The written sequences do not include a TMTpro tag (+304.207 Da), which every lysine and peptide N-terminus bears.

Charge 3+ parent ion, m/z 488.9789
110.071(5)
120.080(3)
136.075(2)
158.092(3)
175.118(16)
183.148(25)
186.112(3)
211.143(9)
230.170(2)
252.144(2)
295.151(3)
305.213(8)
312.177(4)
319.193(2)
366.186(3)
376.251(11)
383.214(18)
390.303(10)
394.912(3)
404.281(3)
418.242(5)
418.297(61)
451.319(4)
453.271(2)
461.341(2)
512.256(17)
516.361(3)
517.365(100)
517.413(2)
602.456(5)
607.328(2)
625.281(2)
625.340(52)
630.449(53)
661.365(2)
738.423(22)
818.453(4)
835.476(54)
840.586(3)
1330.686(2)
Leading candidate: LVIPILEAHR
How sure: near certain, 99%
Modified residues: only the fixed ones | Formula: C62[13C]7H118N16[15N]2O16 | Theoretical neutral mass: 1463.9149 Da | Share of listed intensity explained: 91% | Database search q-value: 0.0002 | Protein's organism: Mus musculus | Precursor neutral mass: 1463.915 Da | Order taken from the database: none
Assignments:
b2 517.365
b1 418.297
y7 835.476
b3 630.449
y5 625.340
int. IP-CO 183.148
y6 738.423
y3 383.214
y4 512.256
y1 175.118
a1 390.303
int. IP 211.143
intact tag 305.213
H immonium 110.071
y7++ 418.242
a3 602.456
y2 312.177
y7-NH3 818.453
y3-NH3 366.186
y2-NH3 295.151
b5 840.586
y1-NH3 158.092
int. PILEAH 661.365
int. PILE 453.271
y5-H2O 607.328

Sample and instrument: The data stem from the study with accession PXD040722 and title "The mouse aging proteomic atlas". The sample material stems from Mus musculus. Recorded for this sample: strain: C57BL/6J; genotype: wild type; mixed in run: ages 6, 15, 24 and 30 months. Proteolytic enzyme: trypsin. The instrument was Orbitrap Fusion Lumos.